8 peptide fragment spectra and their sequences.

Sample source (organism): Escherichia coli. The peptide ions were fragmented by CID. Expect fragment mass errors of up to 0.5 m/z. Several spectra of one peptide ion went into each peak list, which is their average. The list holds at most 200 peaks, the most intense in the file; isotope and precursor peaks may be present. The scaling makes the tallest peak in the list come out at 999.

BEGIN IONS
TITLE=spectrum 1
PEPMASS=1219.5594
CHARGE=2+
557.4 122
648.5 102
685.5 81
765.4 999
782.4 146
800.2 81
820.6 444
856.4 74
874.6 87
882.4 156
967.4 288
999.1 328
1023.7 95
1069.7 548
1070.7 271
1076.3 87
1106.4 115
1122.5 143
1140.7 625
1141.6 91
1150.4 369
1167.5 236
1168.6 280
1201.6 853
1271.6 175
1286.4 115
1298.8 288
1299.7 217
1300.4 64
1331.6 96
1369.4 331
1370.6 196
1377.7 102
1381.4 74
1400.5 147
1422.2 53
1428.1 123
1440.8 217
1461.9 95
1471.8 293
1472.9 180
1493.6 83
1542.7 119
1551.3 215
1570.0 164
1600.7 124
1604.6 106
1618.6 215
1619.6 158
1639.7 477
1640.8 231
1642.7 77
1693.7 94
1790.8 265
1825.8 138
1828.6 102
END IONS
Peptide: HDVNFSVAQAAMEAFGDC(+57.02)IEVK
Reliability: 90%
Not ruled out: none found
Formula: C105H160N28O35S2
Theoretical neutral mass: 2437.1042 Da
Peaks accounted for: 648.5 is y(5) | 685.5 is y(12)(2+) | 782.4 is b(7)-NH3 | 820.6 is y(7) or y(15)(2+) | 967.4 is y(8) | 1069.7 is b(10) | 1070.7 is b(10) isotope | 1122.5 is b(11)-H2O | 1140.7 is b(11) | 1141.6 is b(11) isotope | 1167.5 is y(10) | 1271.6 is b(12) | 1298.8 is y(11) | 1299.7 is y(11) isotope | 1369.4 is y(12) | 1370.6 is y(12) isotope | 1400.5 is b(13) | 1440.8 is y(13) | 1471.8 is b(14) | 1472.9 is b(14) isotope | 1600.7 is b(15)-H2O | 1618.6 is b(15) | 1619.6 is b(15) isotope | 1639.7 is y(15) | 1640.8 is y(15) isotope | 1790.8 is b(17) | 1825.8 is y(17)

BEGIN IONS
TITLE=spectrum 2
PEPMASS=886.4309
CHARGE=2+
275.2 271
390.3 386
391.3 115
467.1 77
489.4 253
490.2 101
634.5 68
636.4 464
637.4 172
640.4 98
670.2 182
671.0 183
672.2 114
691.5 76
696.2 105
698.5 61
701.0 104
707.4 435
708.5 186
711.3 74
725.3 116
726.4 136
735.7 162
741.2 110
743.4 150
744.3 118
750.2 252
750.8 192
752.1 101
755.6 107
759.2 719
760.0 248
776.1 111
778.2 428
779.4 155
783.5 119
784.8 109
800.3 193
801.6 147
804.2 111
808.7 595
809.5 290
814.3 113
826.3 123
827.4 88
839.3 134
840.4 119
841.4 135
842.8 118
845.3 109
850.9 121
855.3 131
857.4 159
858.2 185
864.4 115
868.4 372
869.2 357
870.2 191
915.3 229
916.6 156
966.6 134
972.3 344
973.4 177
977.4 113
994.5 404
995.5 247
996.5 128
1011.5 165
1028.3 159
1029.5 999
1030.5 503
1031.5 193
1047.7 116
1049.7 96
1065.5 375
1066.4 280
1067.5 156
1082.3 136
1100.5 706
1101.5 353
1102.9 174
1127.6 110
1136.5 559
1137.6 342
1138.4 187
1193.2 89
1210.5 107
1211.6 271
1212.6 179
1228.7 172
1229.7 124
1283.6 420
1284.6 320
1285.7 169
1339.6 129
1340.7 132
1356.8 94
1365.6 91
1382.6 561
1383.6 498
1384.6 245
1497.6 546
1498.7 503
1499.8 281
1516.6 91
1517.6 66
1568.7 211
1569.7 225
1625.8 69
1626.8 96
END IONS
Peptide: GVVC(+57.02)QQAGGHAAFVDAGK
Reliability: 99%
Not ruled out: none found
Formula: C75H118N24O24S
Theoretical neutral mass: 1770.8472 Da
Peaks accounted for: 275.2 is y(3) | 390.3 is y(4) | 391.3 is y(4) isotope | 489.4 is y(5) | 490.2 is y(5) isotope | 636.4 is y(6) | 637.4 is y(6) isotope | 707.4 is y(7) | 708.5 is y(7) isotope | 725.3 is b(7)-H2O | 726.4 is b(7)-NH3 | 743.4 is b(7) | 759.2 is y(15)(2+) | 778.2 is y(8) | 800.3 is b(8) | 808.7 is y(16)(2+) | 839.3 is b(9)-H2O | 857.4 is b(9) | 858.2 is y(17)(2+) | 915.3 is y(9) | 972.3 is y(10) | 973.4 is y(10) isotope | 977.4 is b(10)-NH3 | 994.5 is b(10) | 995.5 is b(10) isotope | 1011.5 is y(11)-H2O | 1029.5 is y(11) | 1030.5 is y(11) isotope | 1065.5 is b(11) | 1066.4 is b(11) isotope | 1100.5 is y(12) | 1101.5 is y(12) isotope | 1136.5 is b(12) | 1137.6 is b(12) isotope | 1211.6 is y(13)-NH3 | 1212.6 is y(13)-NH3 isotope | 1228.7 is y(13) | 1229.7 is y(13) isotope | 1283.6 is b(13) | 1284.6 is b(13) isotope | 1339.6 is y(14)-NH3 | 1340.7 is y(14)-NH3 isotope | 1356.8 is y(14) | 1365.6 is b(14)-NH3 | 1382.6 is b(14) | 1383.6 is b(14) isotope | 1497.6 is b(15) | 1498.7 is b(15) isotope | 1516.6 is y(15) | 1517.6 is y(15) isotope | 1568.7 is b(16) | 1569.7 is b(16) isotope | 1625.8 is b(17)

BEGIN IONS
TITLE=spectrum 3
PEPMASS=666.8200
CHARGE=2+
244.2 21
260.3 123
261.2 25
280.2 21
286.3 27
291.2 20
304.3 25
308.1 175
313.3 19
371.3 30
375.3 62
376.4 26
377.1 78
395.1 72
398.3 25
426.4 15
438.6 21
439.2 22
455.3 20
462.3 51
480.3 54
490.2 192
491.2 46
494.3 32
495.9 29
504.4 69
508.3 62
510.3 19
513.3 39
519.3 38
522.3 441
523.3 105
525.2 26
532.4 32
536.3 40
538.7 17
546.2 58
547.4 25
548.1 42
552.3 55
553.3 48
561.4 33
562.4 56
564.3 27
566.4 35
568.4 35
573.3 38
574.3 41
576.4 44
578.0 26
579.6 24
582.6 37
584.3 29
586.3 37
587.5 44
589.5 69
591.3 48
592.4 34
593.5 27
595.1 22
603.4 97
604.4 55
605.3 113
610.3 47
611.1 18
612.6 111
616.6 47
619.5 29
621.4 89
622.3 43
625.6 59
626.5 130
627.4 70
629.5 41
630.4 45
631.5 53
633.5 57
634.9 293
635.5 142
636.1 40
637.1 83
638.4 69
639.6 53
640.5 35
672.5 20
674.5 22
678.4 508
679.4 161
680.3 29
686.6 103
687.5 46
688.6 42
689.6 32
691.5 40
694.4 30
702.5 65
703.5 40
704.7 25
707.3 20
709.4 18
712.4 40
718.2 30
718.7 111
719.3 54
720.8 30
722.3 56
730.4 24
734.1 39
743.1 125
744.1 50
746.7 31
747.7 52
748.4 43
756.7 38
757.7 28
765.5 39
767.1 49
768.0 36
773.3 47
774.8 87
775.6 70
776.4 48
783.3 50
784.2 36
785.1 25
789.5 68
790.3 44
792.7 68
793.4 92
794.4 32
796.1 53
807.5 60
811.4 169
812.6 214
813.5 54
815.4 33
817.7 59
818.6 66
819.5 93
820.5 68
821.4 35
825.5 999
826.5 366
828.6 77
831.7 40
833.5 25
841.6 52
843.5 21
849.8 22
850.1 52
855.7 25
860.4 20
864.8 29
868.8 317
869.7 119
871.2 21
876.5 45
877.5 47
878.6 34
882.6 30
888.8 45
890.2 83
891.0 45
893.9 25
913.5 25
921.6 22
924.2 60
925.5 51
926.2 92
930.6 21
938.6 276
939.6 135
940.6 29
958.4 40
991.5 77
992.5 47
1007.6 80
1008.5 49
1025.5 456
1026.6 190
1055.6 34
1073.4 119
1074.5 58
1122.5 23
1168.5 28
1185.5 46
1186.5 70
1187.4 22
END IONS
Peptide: M(+15.99)C(+57.02)SIFGVFDIK
Reliability: 99%
Not ruled out: none found
Formula: C60H93N13O17S2
Theoretical neutral mass: 1331.6254 Da
Peaks accounted for: 260.3 is y(2) | 308.1 is b(2) | 375.3 is y(3) | 377.1 is b(3)-H2O | 395.1 is b(3) | 490.2 is b(4)-H2O | 491.2 is b(4)-H2O isotope | 508.3 is b(4) | 522.3 is y(4) | 523.3 is y(4) isotope | 603.4 is y(5)-H2O | 621.4 is y(5) | 622.3 is y(5) isotope | 678.4 is y(6) | 679.4 is y(6) isotope | 712.4 is b(6) | 793.4 is b(7)-H2O | 794.4 is b(7)-H2O isotope | 807.5 is y(7)-H2O | 811.4 is b(7) | 825.5 is y(7) | 826.5 is y(7) isotope | 938.6 is y(8) | 939.6 is y(8) isotope | 958.4 is b(8) | 1007.6 is y(9)-H2O | 1025.5 is y(9) | 1026.6 is y(9) isotope | 1073.4 is b(9) | 1074.5 is b(9) isotope

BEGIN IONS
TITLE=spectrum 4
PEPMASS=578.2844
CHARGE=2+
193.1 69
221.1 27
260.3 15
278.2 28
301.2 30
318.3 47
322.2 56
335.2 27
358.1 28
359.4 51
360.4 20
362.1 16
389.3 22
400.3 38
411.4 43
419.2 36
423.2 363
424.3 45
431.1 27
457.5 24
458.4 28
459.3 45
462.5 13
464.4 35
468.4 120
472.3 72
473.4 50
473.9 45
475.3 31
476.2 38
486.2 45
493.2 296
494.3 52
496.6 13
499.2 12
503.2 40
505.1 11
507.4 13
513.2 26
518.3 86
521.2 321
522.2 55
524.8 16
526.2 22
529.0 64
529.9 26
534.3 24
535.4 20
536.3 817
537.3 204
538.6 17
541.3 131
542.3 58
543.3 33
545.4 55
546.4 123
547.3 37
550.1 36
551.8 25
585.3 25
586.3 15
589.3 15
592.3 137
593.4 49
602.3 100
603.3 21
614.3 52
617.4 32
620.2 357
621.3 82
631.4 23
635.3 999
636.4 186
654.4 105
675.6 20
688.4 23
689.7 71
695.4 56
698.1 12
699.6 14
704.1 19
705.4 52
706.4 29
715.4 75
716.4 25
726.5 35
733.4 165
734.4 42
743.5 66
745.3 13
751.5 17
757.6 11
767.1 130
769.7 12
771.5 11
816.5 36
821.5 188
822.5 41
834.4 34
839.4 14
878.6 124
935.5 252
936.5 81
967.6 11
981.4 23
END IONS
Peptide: GYGGWVLTM(+15.99)R
Reliability: 99%
Not ruled out: none found
Formula: C52H78N14O14S
Theoretical neutral mass: 1154.5543 Da
Peaks accounted for: 193.1 is a(2) | 221.1 is b(2) | 278.2 is b(3) | 322.2 is y(2) | 335.2 is b(4) | 423.2 is y(3) | 424.3 is y(3) isotope | 468.4 is y(8)(2+) | 493.2 is a(5) | 503.2 is b(5)-H2O | 518.3 is y(4)-H2O | 521.2 is b(5) | 522.2 is b(5) isotope | 536.3 is y(4) | 537.3 is y(4) isotope | 592.3 is a(6) | 602.3 is b(6)-H2O | 603.3 is b(6)-H2O isotope | 617.4 is y(5)-H2O | 620.2 is b(6) | 621.3 is b(6) isotope | 635.3 is y(5) | 636.4 is y(5) isotope | 705.4 is a(7) | 715.4 is b(7)-H2O | 716.4 is b(7)-H2O isotope | 733.4 is b(7) | 734.4 is b(7) isotope | 816.5 is b(8)-H2O | 821.5 is y(6) | 822.5 is y(6) isotope | 834.4 is b(8) | 878.6 is y(7) | 935.5 is y(8) | 936.5 is y(8) isotope | 981.4 is b(9)

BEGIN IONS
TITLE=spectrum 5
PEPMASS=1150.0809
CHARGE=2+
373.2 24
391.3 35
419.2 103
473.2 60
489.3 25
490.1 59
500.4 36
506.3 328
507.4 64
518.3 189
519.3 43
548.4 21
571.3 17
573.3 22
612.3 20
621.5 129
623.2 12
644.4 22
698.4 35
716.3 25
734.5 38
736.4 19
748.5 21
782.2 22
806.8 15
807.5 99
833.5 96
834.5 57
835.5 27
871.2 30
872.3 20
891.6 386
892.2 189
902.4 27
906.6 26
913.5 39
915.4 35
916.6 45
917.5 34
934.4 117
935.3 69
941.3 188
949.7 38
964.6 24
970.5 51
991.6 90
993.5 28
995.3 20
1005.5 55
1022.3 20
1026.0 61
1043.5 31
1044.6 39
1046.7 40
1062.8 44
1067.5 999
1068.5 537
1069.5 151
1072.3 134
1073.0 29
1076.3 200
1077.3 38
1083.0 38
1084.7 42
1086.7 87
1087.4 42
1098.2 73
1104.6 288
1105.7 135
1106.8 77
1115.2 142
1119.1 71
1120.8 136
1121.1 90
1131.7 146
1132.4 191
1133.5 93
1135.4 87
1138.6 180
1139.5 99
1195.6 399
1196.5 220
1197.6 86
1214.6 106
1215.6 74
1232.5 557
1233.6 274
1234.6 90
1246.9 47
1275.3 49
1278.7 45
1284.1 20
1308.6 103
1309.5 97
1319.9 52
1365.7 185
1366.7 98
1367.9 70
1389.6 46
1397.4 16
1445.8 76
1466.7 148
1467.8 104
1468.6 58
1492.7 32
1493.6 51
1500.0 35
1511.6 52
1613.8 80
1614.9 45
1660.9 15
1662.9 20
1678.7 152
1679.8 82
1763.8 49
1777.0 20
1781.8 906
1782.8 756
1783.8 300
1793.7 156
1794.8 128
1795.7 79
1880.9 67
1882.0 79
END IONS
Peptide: GVYVVPAFTGLGAPYWDPYAR
Reliability: 99%
Not ruled out: none found
Formula: C112H155N25O28
Theoretical neutral mass: 2298.1473 Da
Peaks accounted for: 419.2 is b(4) | 489.3 is y(4)-NH3 | 500.4 is b(5)-H2O | 506.3 is y(4) | 507.4 is y(4) isotope | 518.3 is b(5) | 519.3 is b(5) isotope | 807.5 is y(6) or y(14)(2+) | 833.5 is b(8) | 834.5 is b(8) isotope | 891.6 is y(16)(2+) | 906.6 is a(9) | 916.6 is b(9)-H2O | 934.4 is b(9) | 935.3 is b(9) isotope | 941.3 is y(17)(2+) | 970.5 is y(7) | 991.6 is b(10) | 1067.5 is y(8) | 1068.5 is y(8) isotope | 1072.3 is y(19)(2+) | 1104.6 is b(11) | 1105.7 is b(11) isotope | 1138.6 is y(9) | 1139.5 is y(9) isotope | 1195.6 is y(10) | 1196.5 is y(10) isotope | 1214.6 is b(13)-H2O | 1215.6 is b(13)-H2O isotope | 1232.5 is b(13) | 1233.6 is b(13) isotope | 1308.6 is y(11) | 1309.5 is y(11) isotope | 1365.7 is y(12) | 1366.7 is y(12) isotope | 1466.7 is y(13) | 1467.8 is y(13) isotope | 1492.7 is b(15) | 1613.8 is y(14) | 1614.9 is y(14) isotope | 1660.9 is b(16)-H2O | 1763.8 is y(16)-H2O | 1781.8 is y(16) | 1782.8 is y(16) isotope | 1880.9 is y(17) | 1882.0 is y(17) isotope

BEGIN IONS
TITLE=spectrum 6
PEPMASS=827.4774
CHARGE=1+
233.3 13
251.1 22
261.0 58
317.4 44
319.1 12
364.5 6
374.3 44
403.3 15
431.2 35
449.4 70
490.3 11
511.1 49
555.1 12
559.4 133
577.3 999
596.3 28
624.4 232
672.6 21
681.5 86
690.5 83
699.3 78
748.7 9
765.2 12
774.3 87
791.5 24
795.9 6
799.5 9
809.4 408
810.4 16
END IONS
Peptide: HLPYIGK
Reliability: 99%
Not ruled out: none found
Formula: C40H62N10O9
Theoretical neutral mass: 826.4701 Da
Peaks accounted for: 559.4 is y(5)-H2O | 577.3 is y(5) | 624.4 is b(5) | 681.5 is b(6) | 690.5 is y(6) | 809.4 is prec-H2O

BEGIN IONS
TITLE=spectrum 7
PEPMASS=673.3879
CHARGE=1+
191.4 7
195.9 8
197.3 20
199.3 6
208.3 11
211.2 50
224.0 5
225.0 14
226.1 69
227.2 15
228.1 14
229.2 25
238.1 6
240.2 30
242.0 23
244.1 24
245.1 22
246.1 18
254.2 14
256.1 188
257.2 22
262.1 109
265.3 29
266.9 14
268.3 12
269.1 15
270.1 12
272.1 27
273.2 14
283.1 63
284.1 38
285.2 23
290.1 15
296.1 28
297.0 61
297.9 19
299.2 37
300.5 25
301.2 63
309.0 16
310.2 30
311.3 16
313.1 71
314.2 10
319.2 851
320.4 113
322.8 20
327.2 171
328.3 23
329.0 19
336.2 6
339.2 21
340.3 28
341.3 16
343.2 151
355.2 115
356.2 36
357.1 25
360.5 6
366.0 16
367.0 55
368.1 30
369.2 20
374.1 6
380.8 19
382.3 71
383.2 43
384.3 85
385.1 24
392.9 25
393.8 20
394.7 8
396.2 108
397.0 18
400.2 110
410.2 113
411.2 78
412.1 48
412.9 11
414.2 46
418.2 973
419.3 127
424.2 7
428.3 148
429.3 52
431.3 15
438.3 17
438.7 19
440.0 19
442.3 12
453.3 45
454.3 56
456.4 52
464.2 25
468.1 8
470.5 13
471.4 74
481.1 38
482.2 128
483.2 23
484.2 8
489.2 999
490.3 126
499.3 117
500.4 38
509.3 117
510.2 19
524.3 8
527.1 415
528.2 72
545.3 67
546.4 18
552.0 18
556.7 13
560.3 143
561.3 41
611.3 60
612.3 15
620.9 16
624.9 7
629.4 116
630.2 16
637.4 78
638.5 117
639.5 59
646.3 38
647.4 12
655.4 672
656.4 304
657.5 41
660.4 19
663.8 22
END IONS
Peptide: LAAVGDK
Reliability: 99%
Not ruled out: none found
Formula: C29H52N8O10
Theoretical neutral mass: 672.3806 Da
Peaks accounted for: 256.1 is b(3) | 262.1 is y(2) | 319.2 is y(3) | 327.2 is a(4) | 355.2 is b(4) | 356.2 is b(4) isotope | 384.3 is a(5) | 400.2 is y(4)-H2O | 418.2 is y(4) | 419.3 is y(4) isotope | 489.2 is y(5) | 490.3 is y(5) isotope | 499.3 is a(6) | 509.3 is b(6)-H2O | 510.2 is b(6)-H2O isotope | 527.1 is b(6) | 528.2 is b(6) isotope | 560.3 is y(6) | 561.3 is y(6) isotope | 655.4 is prec-H2O

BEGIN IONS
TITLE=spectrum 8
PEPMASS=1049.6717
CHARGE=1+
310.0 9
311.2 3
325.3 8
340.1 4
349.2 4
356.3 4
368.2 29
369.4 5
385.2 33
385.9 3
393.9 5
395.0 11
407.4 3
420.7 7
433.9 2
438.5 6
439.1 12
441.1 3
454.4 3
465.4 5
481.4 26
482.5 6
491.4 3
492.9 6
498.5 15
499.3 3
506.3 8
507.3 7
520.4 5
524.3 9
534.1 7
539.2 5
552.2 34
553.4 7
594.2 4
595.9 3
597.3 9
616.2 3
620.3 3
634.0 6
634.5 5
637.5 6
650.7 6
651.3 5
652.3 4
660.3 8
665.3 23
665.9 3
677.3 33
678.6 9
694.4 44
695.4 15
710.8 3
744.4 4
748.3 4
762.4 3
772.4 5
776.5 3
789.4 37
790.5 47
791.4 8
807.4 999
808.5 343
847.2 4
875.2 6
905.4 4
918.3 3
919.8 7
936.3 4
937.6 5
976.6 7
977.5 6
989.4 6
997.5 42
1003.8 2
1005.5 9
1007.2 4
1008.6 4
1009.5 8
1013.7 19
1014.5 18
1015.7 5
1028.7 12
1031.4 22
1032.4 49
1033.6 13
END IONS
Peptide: IEIPVLPLR
Reliability: 99%
Not ruled out: none found
Formula: C50H88N12O12
Theoretical neutral mass: 1048.6645 Da
Peaks accounted for: 385.2 is y(3) | 552.2 is b(5) | 665.3 is b(6) | 694.4 is y(6) | 695.4 is y(6) isotope | 807.4 is y(7) | 808.5 is y(7) isotope